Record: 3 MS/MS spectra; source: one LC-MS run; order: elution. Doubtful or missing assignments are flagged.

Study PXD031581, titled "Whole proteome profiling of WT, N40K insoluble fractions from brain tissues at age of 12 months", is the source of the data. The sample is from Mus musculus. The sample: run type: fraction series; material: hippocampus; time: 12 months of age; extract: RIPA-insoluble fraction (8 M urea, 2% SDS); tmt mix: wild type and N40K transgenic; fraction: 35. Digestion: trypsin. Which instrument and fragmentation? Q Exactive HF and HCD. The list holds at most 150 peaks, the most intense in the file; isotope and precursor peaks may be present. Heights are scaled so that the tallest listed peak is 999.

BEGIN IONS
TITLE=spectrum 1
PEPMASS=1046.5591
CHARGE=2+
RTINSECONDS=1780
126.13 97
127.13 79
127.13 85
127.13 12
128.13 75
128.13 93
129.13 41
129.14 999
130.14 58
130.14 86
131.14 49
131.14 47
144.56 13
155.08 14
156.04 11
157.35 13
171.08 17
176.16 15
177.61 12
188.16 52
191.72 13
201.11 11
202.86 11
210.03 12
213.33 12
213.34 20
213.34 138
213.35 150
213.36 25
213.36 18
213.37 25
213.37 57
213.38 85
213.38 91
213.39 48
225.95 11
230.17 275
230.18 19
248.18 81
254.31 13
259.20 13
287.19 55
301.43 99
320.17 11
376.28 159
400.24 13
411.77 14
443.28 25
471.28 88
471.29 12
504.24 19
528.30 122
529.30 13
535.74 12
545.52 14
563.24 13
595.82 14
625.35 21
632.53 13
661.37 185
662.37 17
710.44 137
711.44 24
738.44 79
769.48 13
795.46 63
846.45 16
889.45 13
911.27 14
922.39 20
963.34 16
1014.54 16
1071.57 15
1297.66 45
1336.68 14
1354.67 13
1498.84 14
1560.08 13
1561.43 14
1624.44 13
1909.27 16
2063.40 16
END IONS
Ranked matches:
* [TMT6plex]-GP[Oxidation]AGPIGP[Oxidation]P[Oxidation]GPAGQP[Oxidation]GDK[TMT6plex] 75%
Matched peaks:
y1 +K[TMT6plex]: 376.28
y4 +P[Oxidation]GD: 661.37
y6 +GQ: 846.45
y8 +PA: 1014.54
y9 +G: 1071.57
y11 +P[Oxidation]P[Oxidation]: 1297.66
y12 +G: 1354.67
b1 +[TMT6plex]-G: 287.19
b2 +P[Oxidation]: 400.24
b3 +A: 471.28
b4 +G: 528.30
b5 +P: 625.35
b6 +I: 738.44
b7 +G: 795.46
y12-H2O: 1336.68
a1: 259.20
a3: 443.28
a6: 710.44
intact tag: 230.17
reporter ion: 126.13
reporter ion: 127.13
reporter ion: 127.13
reporter ion: 127.13
reporter ion: 128.13
reporter ion: 128.13
reporter ion: 129.13
reporter ion: 129.14
reporter ion: 130.14
reporter ion: 130.14
reporter ion: 131.14
reporter ion: 131.14
b4 M+1: 529.30
y4 M+1: 662.37
a6 M+1: 711.44

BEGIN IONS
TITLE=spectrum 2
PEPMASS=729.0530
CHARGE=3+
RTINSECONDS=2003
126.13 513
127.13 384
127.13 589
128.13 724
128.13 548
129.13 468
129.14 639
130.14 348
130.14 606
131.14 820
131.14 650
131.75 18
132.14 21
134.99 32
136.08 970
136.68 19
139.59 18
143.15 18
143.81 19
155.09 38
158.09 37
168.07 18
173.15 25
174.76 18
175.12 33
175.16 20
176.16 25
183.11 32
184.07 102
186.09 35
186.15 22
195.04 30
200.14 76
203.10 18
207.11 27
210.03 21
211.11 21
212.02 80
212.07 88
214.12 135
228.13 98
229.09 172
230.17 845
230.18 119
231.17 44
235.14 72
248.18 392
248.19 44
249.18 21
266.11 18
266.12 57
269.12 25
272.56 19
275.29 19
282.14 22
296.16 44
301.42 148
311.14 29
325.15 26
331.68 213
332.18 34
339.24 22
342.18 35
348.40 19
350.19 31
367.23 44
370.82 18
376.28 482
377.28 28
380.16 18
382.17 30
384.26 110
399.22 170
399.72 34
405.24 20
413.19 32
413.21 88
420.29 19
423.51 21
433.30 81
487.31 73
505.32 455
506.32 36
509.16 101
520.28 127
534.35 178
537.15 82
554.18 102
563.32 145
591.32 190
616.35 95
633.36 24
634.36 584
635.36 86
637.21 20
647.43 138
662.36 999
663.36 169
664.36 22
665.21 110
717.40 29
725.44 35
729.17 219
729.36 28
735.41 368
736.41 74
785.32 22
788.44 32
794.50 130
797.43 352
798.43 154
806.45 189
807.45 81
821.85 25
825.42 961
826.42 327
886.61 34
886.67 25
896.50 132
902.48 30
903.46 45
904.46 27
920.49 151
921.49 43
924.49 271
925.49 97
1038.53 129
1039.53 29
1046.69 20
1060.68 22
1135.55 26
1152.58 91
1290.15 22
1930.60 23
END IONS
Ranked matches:
* [TMT6plex]-HH[Oxidation]AAYVNNLNATEEK[TMT6plex] 75%
Matched peaks:
y1 +K[TMT6plex]: 376.28
y2 +E: 505.32
y3 +E: 634.36
y4 +T: 735.41
y5 +A: 806.45
y6 +N: 920.49
b1 +[TMT6plex]-H: 367.23
b2 +H[Oxidation]: 520.28
b3 +A: 591.32
b3^2+: 296.16
b4 +A: 662.36
b4^2+: 331.68
b5 +Y: 825.42
b5^2+: 413.21
b6 +V: 924.49
b7 +N: 1038.53
b8 +N: 1152.58
y2-H2O: 487.31
y3-H2O: 616.35
y4-H2O: 717.40
y5-H2O: 788.44
y6-H2O: 902.48
y6-NH3: 903.46
b8-NH3: 1135.55
a1: 339.24
a3: 563.32
a5: 797.43
a6: 896.50
int. NA-CO: 158.09
int. NA: 186.09
int. NL-CO: 200.14
int. VN: 214.12
int. NL: 228.13
int. NN: 229.09
int. NNL: 342.18
imm. Y: 136.08
intact tag: 230.17
reporter ion: 126.13
reporter ion: 127.13
reporter ion: 127.13
reporter ion: 128.13
reporter ion: 128.13
reporter ion: 129.13
reporter ion: 129.14
reporter ion: 130.14
reporter ion: 130.14
reporter ion: 131.14
reporter ion: 131.14
reporter ion M+1: 132.14
intact tag M+1: 231.17
b4^2+ M+1: 332.18
y1 M+1: 377.28
y2 M+1: 506.32
y3 M+1: 635.36
b4 M+1: 663.36
b4 M+2: 664.36
y4 M+1: 736.41
a5 M+1: 798.43
y5 M+1: 807.45
b5 M+1: 826.42
y6-NH3 M+1: 904.46
y6 M+1: 921.49
b6 M+1: 925.49
b7 M+1: 1039.53

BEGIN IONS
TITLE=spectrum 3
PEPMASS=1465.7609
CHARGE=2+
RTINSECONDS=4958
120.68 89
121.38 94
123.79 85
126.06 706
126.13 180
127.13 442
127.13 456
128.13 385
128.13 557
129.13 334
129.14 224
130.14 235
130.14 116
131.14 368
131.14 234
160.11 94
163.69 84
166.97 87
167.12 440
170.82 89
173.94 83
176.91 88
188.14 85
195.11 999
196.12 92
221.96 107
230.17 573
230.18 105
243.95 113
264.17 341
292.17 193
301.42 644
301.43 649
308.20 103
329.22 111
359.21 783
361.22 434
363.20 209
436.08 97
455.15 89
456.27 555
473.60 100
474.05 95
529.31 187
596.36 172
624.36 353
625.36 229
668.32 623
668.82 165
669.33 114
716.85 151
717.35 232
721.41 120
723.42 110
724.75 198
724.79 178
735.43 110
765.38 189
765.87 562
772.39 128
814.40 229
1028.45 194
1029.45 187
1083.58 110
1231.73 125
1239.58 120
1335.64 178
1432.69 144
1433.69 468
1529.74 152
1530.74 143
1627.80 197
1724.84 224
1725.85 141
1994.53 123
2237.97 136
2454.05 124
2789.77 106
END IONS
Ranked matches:
* [TMT6plex]-EPPAPPPPPPPPPPPPLPTYASC[Carbamidomethyl]SSR as its M+1 isotope 90%
Matched peaks:
y9: 1028.45
y12 +PPL: 1335.64
y13 +P: 1432.69
y13^2+: 716.85
y14 +P: 1529.74
y14^2+: 765.38
b1 +[TMT6plex]-E: 359.21
b2 +P: 456.27
b4 +PA: 624.36
b5 +P: 721.41
a4: 596.36
int. PPP: 292.17
int. PPL: 308.20
int. PPAP: 363.20
intact tag: 230.17
reporter ion: 126.13
reporter ion: 127.13
reporter ion: 127.13
reporter ion: 128.13
reporter ion: 128.13
reporter ion: 129.13
reporter ion: 129.14
reporter ion: 130.14
reporter ion: 130.14
reporter ion: 131.14
reporter ion: 131.14
b4 M+1: 625.36
y13^2+ M+1: 717.35
y14^2+ M+1: 765.87
y9 M+1: 1029.45
y13 M+1: 1433.69
y14 M+1: 1530.74